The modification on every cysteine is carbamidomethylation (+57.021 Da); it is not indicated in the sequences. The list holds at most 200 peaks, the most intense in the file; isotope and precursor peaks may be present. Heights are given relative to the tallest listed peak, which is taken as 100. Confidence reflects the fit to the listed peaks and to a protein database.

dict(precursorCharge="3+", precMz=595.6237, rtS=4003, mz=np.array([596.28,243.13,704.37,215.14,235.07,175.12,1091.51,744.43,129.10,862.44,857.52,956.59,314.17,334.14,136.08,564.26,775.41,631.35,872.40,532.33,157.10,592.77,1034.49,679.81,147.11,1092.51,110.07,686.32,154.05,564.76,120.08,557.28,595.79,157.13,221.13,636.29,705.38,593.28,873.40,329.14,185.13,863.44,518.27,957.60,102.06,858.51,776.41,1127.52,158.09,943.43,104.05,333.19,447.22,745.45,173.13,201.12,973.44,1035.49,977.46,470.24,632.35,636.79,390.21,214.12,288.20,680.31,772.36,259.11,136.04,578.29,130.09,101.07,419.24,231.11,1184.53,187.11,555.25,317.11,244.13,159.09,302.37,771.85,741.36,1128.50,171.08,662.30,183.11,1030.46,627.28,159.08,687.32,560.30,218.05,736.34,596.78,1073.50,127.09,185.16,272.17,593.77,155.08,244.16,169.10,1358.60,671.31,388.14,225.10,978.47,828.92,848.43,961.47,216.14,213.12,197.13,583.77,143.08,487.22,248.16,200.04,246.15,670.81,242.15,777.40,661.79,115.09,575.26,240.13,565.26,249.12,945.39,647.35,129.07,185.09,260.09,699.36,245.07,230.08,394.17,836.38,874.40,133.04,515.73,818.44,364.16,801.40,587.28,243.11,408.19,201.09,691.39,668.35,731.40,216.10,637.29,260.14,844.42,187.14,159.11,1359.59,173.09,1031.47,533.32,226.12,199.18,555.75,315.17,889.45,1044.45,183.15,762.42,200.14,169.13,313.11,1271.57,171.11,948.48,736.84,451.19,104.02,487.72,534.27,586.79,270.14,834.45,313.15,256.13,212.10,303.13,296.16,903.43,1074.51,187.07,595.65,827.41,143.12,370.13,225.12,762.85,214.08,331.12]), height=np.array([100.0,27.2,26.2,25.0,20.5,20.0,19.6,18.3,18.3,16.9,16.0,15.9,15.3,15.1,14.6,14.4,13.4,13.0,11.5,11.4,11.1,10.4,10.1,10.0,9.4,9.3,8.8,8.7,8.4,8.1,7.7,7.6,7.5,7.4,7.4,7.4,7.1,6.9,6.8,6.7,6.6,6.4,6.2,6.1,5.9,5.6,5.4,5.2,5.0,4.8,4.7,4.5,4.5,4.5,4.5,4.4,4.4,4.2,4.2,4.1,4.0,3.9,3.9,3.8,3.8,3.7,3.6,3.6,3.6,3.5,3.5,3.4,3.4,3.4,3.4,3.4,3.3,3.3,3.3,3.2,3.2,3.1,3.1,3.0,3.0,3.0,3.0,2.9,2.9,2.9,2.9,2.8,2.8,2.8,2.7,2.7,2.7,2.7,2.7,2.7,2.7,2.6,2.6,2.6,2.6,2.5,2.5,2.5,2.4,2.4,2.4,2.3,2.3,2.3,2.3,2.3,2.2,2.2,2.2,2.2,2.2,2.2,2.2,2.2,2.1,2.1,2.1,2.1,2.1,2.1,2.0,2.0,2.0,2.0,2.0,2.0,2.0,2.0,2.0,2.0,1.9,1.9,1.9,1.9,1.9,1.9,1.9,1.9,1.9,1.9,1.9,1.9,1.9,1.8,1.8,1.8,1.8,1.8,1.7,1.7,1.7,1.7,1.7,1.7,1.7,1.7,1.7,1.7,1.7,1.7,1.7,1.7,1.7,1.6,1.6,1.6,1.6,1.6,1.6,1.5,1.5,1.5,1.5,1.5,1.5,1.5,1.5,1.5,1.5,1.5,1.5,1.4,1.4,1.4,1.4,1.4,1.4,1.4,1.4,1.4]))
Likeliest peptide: LEALSSGPGTWESHSAR (0.99)
PTMs: none; Precursor mass error: +0.2 ppm; Intensity explained: 31%; Cleavages seen: 16 of 16; Measured neutral mass: 1783.849 Da; Residues whose order the peaks leave open: none
Interpreted peaks: 175.12 y1 +R, 246.15 y2 +A, 333.19 y3 +S, 470.24 y4 +H, 557.28 y5 +S, 686.32 y6 +E, 872.40 y7 +W, 973.44 y8 +T, 487.22 y8 2+, 1030.46 y9 +G, 515.73 y9 2+, 1127.52 y10 +P, 564.26 y10 2+, 1184.53 y11 +G, 592.77 y11 2+, 1271.57 y12 +S, 636.29 y12 2+, 1358.60 y13 +S, 679.81 y13 2+, 736.34 y14 2+ +L, 771.85 y15 2+ +A, 836.38 y16 2+ +E, 243.13 b2 +LE, 314.17 b3 +A, 158.09 y1-NH3, 315.17 y3-H2O, 555.25 y10-H2O 2+, 583.77 y11-H2O 2+, 627.28 y12-H2O 2+, 670.81 y13-H2O 2+, 762.85 y15-H2O 2+, 225.12 b2-H2O, 296.16 b3-H2O, 215.14 a2, 212.10 internal-GPG, 256.13 internal-PGT, 313.15 internal-GPGT, 329.14 internal-SSGP, 102.06 immonium E, 110.07 immonium H, 159.09 immonium W, 216.14 a2 isotope, 244.13 b2 isotope, 487.72 y8 2+ isotope, 555.75 y10-H2O 2+ isotope, 564.76 y10 2+ isotope, 565.26 y10 2+ 2nd isotope, 593.28 y11 2+ isotope, 593.77 y11 2+ 2nd isotope, 636.79 y12 2+ isotope, 637.29 y12 2+ 2nd isotope, 671.31 y13-H2O 2+ isotope, 680.31 y13 2+ isotope, 687.32 y6 isotope, 736.84 y14 2+ isotope, 772.36 y15 2+ isotope, 873.40 y7 isotope, 874.40 y7 2nd isotope, 1031.47 y9 isotope, 1359.59 y13 isotope

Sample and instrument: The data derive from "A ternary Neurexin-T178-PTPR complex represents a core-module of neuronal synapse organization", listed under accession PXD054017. The study's record names Mus musculus and Rattus norvegicus. Recorded for this sample: material: brain membrane fraction; treatment: none (input membranes); method: Q Exactive HF-X, HCD top25. The enzyme used for digestion was trypsin. Fragmentation technique: HCD.